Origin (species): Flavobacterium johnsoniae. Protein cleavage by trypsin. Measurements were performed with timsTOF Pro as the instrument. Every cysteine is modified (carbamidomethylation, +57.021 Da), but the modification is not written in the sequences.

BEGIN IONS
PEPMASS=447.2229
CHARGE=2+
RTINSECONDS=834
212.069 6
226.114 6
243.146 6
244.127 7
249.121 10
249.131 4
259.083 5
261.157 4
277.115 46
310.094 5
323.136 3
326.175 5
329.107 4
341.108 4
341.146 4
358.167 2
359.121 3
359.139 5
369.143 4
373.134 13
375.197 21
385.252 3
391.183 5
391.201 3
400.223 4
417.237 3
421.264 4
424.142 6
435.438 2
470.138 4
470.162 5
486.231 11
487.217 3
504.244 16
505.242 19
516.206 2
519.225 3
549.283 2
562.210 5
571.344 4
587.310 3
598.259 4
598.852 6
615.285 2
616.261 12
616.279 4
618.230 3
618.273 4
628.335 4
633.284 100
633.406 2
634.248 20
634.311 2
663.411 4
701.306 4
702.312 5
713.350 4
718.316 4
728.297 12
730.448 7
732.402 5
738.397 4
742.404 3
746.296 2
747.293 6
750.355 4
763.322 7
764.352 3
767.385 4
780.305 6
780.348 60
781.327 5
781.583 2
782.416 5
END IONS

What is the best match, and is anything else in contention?
LFEENNK (secure)

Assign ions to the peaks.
{"243.146": "b2-H2O", "244.127": "y2-NH3", "249.121": "int. FE-CO", "261.157": "b2", "277.115": "int. FE", "358.167": "y3-NH3", "373.134": "int. EEN", "375.197": "y3", "486.231": "y4-H2O", "487.217": "y4-NH3", "504.244": "y4", "616.261": "b5-NH3", "633.284": "b5", "763.322": "y6-NH3", "780.348": "y6"}

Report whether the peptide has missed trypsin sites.
Missed cleavages: none.

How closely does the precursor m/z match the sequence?
Referenced to the computed m/z of 447.2218, the error is +2.5 ppm.

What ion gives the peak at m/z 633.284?
The identity of the m/z 633.284 peak is b5: the first 5 residues (LFEEN), charge 1+.